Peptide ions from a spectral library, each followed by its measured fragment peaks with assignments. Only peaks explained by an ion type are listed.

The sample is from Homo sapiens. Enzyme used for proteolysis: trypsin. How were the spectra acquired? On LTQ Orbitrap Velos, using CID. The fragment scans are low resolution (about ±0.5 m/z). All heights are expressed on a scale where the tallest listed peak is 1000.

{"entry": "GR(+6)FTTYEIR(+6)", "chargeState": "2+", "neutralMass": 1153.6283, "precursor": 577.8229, "moz": [861.32, 294.25, 862.34, 788.34, 935.40, 687.29, 732.31, 974.36, 203.07, 789.35, 936.44, 181.10, 688.34, 423.29], "I": [1000, 825, 511, 234, 233, 161, 108, 102, 94, 91, 90, 87, 64, 54], "annotation": ["b7", "y2", "b7 isotope", "y6", "y7", "y5", "b6", "b8", "b2-NH3", "y6 isotope", "y7 isotope", "y1", "y5 isotope", "y3"]}
ID confidence: 99%

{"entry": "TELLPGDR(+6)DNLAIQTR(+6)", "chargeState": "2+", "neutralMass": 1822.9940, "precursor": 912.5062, "moz": [797.21, 821.43, 549.58, 1350.58, 1003.42, 684.40, 1351.65, 822.51, 936.46, 1004.44, 1349.60, 594.26, 804.43, 707.43, 1414.75, 344.18, 1386.73, 1081.44], "I": [1000, 732, 714, 492, 305, 273, 238, 199, 185, 177, 159, 144, 101, 95, 93, 78, 73, 69], "annotation": ["y14++", "y7", "y9++", "y12-NH3", "b9", "y12++", "y12-NH3 isotope", "y7 isotope", "y8", "b9 isotope", "y12-H2O", "y5", "y7-NH3", "y6", "b13", "b3", "a13", "y9-NH3"]}
ID confidence: 99%